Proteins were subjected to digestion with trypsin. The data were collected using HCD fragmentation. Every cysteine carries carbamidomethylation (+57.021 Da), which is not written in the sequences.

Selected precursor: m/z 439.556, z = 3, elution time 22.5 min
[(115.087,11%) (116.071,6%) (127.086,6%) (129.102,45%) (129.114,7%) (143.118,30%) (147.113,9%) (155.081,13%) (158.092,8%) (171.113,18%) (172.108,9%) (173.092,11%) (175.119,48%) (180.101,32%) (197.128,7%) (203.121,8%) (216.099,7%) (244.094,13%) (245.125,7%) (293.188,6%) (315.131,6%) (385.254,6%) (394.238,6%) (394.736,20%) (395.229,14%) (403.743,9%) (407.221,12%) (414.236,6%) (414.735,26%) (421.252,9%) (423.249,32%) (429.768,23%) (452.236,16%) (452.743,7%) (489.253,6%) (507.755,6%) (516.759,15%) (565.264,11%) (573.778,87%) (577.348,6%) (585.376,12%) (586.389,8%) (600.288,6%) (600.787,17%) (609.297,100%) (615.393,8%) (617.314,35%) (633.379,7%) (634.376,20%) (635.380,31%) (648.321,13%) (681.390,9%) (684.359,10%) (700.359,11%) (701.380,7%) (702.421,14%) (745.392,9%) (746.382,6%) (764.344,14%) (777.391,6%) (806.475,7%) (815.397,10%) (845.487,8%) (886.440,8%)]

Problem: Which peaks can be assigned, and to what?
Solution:
- y1, 175.12
- y3, 385.25
- y5, 701.38
- y7^2, 452.24
- y8^2, 516.76
- y9^2, 573.78
- y10^2, 609.30
- b2, 171.11
- y1-17, 158.09
- y5-17, 684.36
- y6-17, 815.40
- y7-17, 886.44
- y8-18^2, 507.76
- y9-17^2, 565.26
- y10-18^2, 600.29
- y10-17^2, 600.79
- a2, 143.12
- internal-NE-28, 216.10
- internal-NE, 244.09
- internal-ANE, 315.13
- immonium R, 129.11

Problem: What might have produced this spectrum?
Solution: VANEAMCRPIR 99%

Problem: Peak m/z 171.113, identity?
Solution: Peak at m/z 171.113, assigned b2: the first 2 residues (VA), charge 1+.

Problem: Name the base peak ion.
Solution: What appears at m/z 609.297 is y10^2, namely the last 10 residues (ANEAMCRPIR), charge 2+.